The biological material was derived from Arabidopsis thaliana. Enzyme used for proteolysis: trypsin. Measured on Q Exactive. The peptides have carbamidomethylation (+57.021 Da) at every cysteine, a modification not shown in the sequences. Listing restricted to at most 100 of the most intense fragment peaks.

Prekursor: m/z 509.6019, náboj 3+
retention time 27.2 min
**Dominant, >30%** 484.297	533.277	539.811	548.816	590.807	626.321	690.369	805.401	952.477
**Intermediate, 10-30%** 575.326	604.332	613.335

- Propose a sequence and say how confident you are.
  1. FKADIFDKETGQK, firm

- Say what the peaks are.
  y6 at 690.37; y7 at 805.40; y8 at 952.48; y9^2 at 533.28; y10^2 at 590.81; y11^2 at 626.32; b5 at 575.33

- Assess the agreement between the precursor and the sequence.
  The computed m/z is 509.5998; the error is therefore +4.1 ppm.

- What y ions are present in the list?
  y6, y7, y8, y9, y10 and y11.

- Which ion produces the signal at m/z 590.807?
  m/z 590.807 is labelled y10^2, which refers to the last 10 residues (DIFDKETGQK), charge 2+.

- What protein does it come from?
  Nudix hydrolase 14, chloroplastic (NUDT14, Q9SZ63), residues 120 to 132; number of other genes with the same peptide: 4.